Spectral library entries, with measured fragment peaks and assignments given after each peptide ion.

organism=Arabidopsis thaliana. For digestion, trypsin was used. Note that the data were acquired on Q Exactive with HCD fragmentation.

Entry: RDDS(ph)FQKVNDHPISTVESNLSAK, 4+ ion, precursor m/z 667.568
643.322[100%] "precursor-H3PO4++++ isotope"
643.071[96%] "precursor-H3PO4++++"
662.805[41%] "b11-H3PO4++"
1035.532[37%] "y10"
226.256[33%]
226.240[30%]
748.386[28%] "y7"
711.792[26%] "b11++"
503.253[21%]
642.564[20%]
623.339[18%] "y12++"
502.921[18%]
544.910[13%] "b13+++"
512.252[13%]
639.069[13%]
535.583[12%]
619.343[11%] "y6"
634.326[11%]
648.811[11%]
639.319[11%]
305.182[10%] "y3"
386.214[10%]
638.568[9%]
855.938[9%] "y16++"
603.253[9%] "b5-H3PO4"
638.818[9%]
642.813[9%]
663.558[9%]
948.504[7%] "y9"
697.796[7%]
768.890[7%]
853.402[7%]
474.863[7%] "b11+++"
847.452[7%] "y8"
663.056[6%] "precursor-H2O++++"
288.132[6%]
569.277[6%]
541.262[6%]
861.911[6%] "b15-H3PO4++"
535.261[6%]
456.183[6%] "b4-H3PO4"
638.059[5%]
211.144[5%] "internal PI"
893.396[5%]
683.640[5%] "b17+++"
387.163[5%] "b3"
662.313[5%]
806.397[5%] "y15++"
643.390[5%]
601.600[5%]
719.907[5%]
642.314[5%]
1148.612[5%] "y11"
731.311[5%] "b6-H3PO4"
804.378[5%]
661.997[5%]
745.351[5%]
595.595[5%]
1246.669[4%]
475.533[4%]
662.556[4%]
712.865[4%]
507.214[4%] "b12+++"
634.817[4%]
Match confidence: high

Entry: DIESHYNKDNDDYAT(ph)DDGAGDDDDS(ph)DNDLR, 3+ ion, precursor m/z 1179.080
1146.422[100%] "precursor-H3PO4+++"
288.203[54%] "y2"
1173.411[38%] "precursor-NH3+++"
1113.764[36%]
1161.464[35%]
1316.427[25%] "y11"
1218.450[21%] "y11-H3PO4"
1046.378[21%] "b17++"
1444.486[21%] "y13"
1140.420[20%]
1446.581[15%] "b12"
723.793[15%] "b12++"
1346.504[15%] "y13-H3PO4"
517.273[14%] "y4"
988.866[14%] "b16++"
1559.514[13%] "y14"
1108.087[13%]
1144.380[13%] "y9"
997.390[12%] "b17-H3PO4++"
1063.485[12%]
1135.077[12%]
1173.079[12%] "precursor-H2O+++"
799.299[12%] "y6"
1609.639[11%] "b13"
882.857[11%] "b15-H3PO4++ isotope"
1461.537[11%] "y14-H3PO4"
939.875[10%] "b16-H3PO4++"
931.374[10%] "y8-H3PO4"
1174.397[10%]
1757.578[10%] "y16-H3PO4"
582.251[9%] "b5"
745.314[9%] "b6"
1081.485[9%]
840.844[9%] "b14++"
816.353[9%] "y7-H3PO4"
1029.354[8%] "y8"
1061.415[8%] "b19-H3PO4++"
666.278[8%] "b11++"
882.357[8%] "b15-H3PO4++"
805.323[8%] "b13++"
1576.550[8%] "y15-H3PO4"
1331.557[7%] "b11"
859.361[7%] "b7"
1680.677[7%] "b14"
914.325[7%] "y7"
632.296[7%] "y5"
1289.480[7%] "y12-H3PO4"
1162.442[7%]
1143.448[7%]
791.823[7%]
701.316[7%] "y6-H3PO4"
1659.595[7%]
1259.399[7%] "y10"
996.337[6%] "y18-H3PO4++"
1369.469[6%]
1110.400[6%] "b19++"
1102.461[6%]
1028.031[6%]
1448.565[6%]
1387.457[6%] "y12"
1332.541[6%]
1045.328[6%] "y18++"
1196.422[5%] "b21++"
914.808[5%] "y17-H3PO4++"
Match confidence: high

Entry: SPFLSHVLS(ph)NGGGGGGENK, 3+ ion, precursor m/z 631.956
599.630[100%] "precursor-H3PO4+++ isotope"
599.296[83%] "precursor-H3PO4+++"
157.097[39%] "a2"
593.623[35%]
806.898[35%] "y17-H3PO4++ isotope"
570.285[29%]
185.092[29%] "b2"
806.398[26%] "y17-H3PO4++"
226.241[24%]
732.865[20%] "y16-H3PO4++"
618.282[19%] "y7"
676.320[19%] "y15-H3PO4++"
332.161[18%] "b3"
226.257[17%]
732.329[16%] "y9"
593.291[16%]
626.280[16%] "precursor-NH3+++"
675.305[16%] "y8"
1028.479[14%] "y12-H3PO4"
855.888[13%] "y17++ isotope"
797.886[12%]
564.609[11%]
855.380[10%] "y17++"
768.414[10%]
261.156[10%] "y2"
587.617[9%]
504.243[8%] "y5"
561.264[7%] "y6"
603.280[7%] "y18+++ isotope"
669.336[7%] "b6"
724.355[6%]
594.636[6%]
564.281[6%] "y13-H3PO4++"
561.792[6%]
781.856[5%] "y16++"
589.804[5%] "b12-H3PO4++"
881.489[5%] "b8"
668.313[5%]
384.706[5%] "b7++"
915.391[5%] "y11-H3PO4"
594.053[5%]
225.099[5%] "internal SH"
217.134[5%] "internal PF-CO"
602.945[5%] "y18+++"
943.391[5%]
514.742[5%] "y12-H3PO4++"
625.952[5%] "precursor-H2O+++"
245.129[5%] "internal PF"
725.311[5%] "y15++"
682.296[4%]
846.374[4%] "y10"
730.453[4%]
441.247[4%] "b8++"
1128.560[4%]
445.245[4%] "b4"
584.318[4%]
898.371[4%]
538.266[4%]
175.119[4%]
1004.566[4%]
324.166[4%] "internal SHV"
338.182[4%] "internal LSH"
827.446[4%]
244.130[4%] "y2-NH3"
Match confidence: high